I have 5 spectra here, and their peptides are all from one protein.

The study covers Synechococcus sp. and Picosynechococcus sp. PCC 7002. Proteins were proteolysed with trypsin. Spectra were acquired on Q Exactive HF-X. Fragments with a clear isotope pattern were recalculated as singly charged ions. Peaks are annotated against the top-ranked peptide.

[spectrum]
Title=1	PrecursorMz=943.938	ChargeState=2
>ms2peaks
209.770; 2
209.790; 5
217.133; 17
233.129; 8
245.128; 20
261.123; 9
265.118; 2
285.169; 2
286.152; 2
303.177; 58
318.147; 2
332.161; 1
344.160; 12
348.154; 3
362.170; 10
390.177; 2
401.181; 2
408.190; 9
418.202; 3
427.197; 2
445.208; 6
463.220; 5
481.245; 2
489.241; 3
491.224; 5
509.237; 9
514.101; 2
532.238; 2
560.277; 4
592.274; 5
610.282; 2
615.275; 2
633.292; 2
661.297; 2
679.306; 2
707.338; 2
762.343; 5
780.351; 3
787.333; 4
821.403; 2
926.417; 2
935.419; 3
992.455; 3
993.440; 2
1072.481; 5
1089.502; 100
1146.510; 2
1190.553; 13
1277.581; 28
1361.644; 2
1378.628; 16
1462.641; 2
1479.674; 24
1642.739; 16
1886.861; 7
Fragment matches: 1089.502 -> y10, 303.177 -> y2, 1277.581 -> y12, 1479.674 -> y14, 245.128 -> b2, 217.133 -> a2, 1378.628 -> y13, 1642.739 -> y15, 1190.553 -> y11, 344.160 -> int PYT-18, 362.170 -> int PYT, 261.123 -> int PY, 408.190 -> b3, 509.237 -> b4, 233.129 -> int PY-28, 1886.861 -> parent, 1072.481 -> y10-17, 592.274 -> b5-18, 491.224 -> b4-18, 463.220 -> int PYTT, 560.277 -> y5, 780.351 -> b7-18, 418.202 -> y3, 992.455 -> y9, 489.241 -> y4, 481.245 -> a4, 679.306 -> b6-18, 610.282 -> b5, 707.338 -> y6, 286.152 -> y2-17, 1462.641 -> y14-17, 390.177 -> b3-18, 265.118 -> int YT
Suggested sequence: FPYTTSTPGNNFAADQR
ID confidence: 0.99

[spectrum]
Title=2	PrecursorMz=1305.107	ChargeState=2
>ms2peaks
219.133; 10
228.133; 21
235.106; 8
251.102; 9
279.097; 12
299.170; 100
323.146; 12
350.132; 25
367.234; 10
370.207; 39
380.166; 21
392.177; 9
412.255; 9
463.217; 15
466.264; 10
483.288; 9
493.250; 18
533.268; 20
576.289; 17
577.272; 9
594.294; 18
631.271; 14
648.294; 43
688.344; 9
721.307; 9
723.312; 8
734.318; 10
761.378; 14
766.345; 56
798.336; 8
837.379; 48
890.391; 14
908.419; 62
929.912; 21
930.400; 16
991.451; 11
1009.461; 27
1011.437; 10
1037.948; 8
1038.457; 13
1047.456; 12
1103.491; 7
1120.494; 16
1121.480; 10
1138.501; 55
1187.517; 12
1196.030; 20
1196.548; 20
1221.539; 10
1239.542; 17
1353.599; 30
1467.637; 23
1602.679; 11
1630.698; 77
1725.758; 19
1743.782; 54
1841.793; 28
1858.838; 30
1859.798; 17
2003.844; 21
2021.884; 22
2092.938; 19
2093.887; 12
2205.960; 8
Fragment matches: 299.170 -> int AIN, 1630.698 -> b16, 908.419 -> b10, 766.345 -> b8, 1138.501 -> b12, 1743.782 -> b17, 837.379 -> b9, 370.207 -> int AINA, 1858.838 -> b18, 1353.599 -> b14, 1841.793 -> b18-17, 1009.461 -> b11, 350.132 -> int DYA, 1467.637 -> b15, 2021.884 -> b19, 2003.844 -> b19-18, 228.133 -> int IN, 929.912 -> b18^2+, 380.166 -> b4, 1196.030 -> b23^2+, 2092.938 -> b20, 1725.758 -> b17-18, 493.250 -> b5, 594.294 -> b6, 1239.542 -> b13, 576.289 -> b6-18, 1120.494 -> b12-18, 463.217 -> int IDYA, 890.391 -> b10-18, 1038.457 -> b20-17^2+, 1187.517 -> b23-17^2+, 279.097 -> int DY, 323.146 -> b3, 991.451 -> b11-18, 219.133 -> y2, 1221.539 -> b13-18, 734.318 -> b15^2+, 1011.437 -> b19^2+, 1121.480 -> b12-17, 251.102 -> int DY-28, 577.272 -> b6-17, 392.177 -> int YID, 412.255 -> int INAL, 2205.960 -> b21, 1037.948 -> b20-18^2+, 235.106 -> int YA, 1103.491 -> b21^2+
Suggested sequence: ANHGLTGDAATETNNYIDYAINALS
ID confidence: 0.99

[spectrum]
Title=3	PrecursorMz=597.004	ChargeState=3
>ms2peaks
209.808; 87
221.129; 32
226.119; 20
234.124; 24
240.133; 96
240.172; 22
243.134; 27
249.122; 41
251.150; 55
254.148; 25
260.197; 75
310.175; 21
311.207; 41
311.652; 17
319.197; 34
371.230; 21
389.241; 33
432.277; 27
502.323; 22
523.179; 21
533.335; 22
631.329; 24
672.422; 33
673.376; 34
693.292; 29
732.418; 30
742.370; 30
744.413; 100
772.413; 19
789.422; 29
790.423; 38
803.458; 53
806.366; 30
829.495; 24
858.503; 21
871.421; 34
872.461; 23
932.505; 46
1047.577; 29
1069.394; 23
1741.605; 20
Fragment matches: 744.413 -> b7, 803.458 -> y8, 932.505 -> y9, 319.197 -> y3, 673.376 -> b6, 732.418 -> y7, 432.277 -> y4, 533.335 -> y5
Suggested sequence: LRQGAFALEAAQTLTAK
ID confidence: 0.99

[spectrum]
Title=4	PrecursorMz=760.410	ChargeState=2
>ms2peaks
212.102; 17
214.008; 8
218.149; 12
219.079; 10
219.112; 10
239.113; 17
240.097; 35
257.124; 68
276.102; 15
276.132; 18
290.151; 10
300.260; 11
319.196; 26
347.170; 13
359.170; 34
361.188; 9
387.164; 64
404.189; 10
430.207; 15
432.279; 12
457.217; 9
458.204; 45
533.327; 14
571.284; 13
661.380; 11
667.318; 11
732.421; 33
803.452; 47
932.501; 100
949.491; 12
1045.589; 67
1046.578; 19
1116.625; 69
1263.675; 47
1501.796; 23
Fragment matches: 932.501 -> y9, 1116.625 -> y11, 257.124 -> b3, 1045.589 -> y10, 387.164 -> b4-17, 803.452 -> y8, 1263.675 -> y12, 458.204 -> b5-17, 240.097 -> b3-17, 732.421 -> y7, 319.196 -> y3, 276.132 -> int GAF, 239.113 -> b3-18, 533.327 -> y5, 571.284 -> b6-17, 347.170 -> int GAFA, 432.279 -> y4, 218.149 -> y2, 661.380 -> y6, 219.112 -> int AF, 404.189 -> b4, 290.151 -> int AFA, 457.217 -> b5-18
Suggested sequence: QGAFALEAAQTLTAK
ID confidence: 0.99

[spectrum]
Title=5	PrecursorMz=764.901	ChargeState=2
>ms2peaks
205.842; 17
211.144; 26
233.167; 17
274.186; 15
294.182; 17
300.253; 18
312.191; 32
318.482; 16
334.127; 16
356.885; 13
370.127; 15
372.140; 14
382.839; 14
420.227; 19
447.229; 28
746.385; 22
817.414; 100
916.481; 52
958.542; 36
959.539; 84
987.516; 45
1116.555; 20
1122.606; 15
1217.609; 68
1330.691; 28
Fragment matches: 817.414 -> y8, 1217.609 -> y12, 916.481 -> y9, 987.516 -> y10, 312.191 -> b3, 1330.691 -> y13, 447.229 -> y4, 211.144 -> int PL, 1116.555 -> y11, 294.182 -> b3-18
Suggested sequence: TPLTEAVALADSQGR
ID confidence: 0.99

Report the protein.
C-phycocyanin subunit alpha (cpcA, P03943, Picosynechococcus sp.).

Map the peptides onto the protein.
TPLTEAVALADSQGR (3-17), LRQGAFALEAAQTLTAK (31-47), QGAFALEAAQTLTAK (33-47), FPYTTSTPGNNFAADQR (63-79), ANHGLTGDAATETNNYIDYAINALS (138-162).

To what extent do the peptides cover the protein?
They account for 74 of the protein's 162 residues (46%).